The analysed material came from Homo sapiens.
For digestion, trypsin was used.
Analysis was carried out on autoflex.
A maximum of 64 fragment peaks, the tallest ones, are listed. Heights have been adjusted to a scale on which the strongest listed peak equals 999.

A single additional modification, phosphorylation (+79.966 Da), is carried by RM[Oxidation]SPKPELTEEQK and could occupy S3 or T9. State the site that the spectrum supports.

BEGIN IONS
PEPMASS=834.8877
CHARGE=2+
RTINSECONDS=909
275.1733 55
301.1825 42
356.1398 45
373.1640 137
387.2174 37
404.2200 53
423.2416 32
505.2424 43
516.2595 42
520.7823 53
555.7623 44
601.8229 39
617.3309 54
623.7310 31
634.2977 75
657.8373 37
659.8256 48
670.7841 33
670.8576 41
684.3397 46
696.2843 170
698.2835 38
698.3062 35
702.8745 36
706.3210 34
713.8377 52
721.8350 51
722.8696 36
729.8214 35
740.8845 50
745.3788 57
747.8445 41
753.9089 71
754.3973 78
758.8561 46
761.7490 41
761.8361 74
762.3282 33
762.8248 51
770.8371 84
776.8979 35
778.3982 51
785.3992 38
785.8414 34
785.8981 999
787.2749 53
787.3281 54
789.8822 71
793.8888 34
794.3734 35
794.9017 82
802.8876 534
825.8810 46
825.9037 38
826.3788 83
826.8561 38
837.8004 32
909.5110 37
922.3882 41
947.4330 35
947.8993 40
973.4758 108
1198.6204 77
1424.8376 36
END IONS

Position of the modification: S3. Written out: RM[Oxidation]S[Phospho]PKPELTEEQK. The ions b5 at 696.2843, y8 at 973.4758 and y10 at 1198.6204 fit S3 and not T9.

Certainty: near certain
Peak labels:
275.1733  y2
373.1640  b3-H3PO4
404.2200  y3
634.2977  y5
696.2843  b5
747.8445  y12-H2O^2
761.8361  b12^2
785.8981  precursor-H3PO4^2
802.8876  precursor-CH4SO^2
825.8810  precursor-H2O^2
826.3788  precursor-NH3^2
922.3882  b7
973.4758  y8
1198.6204  y10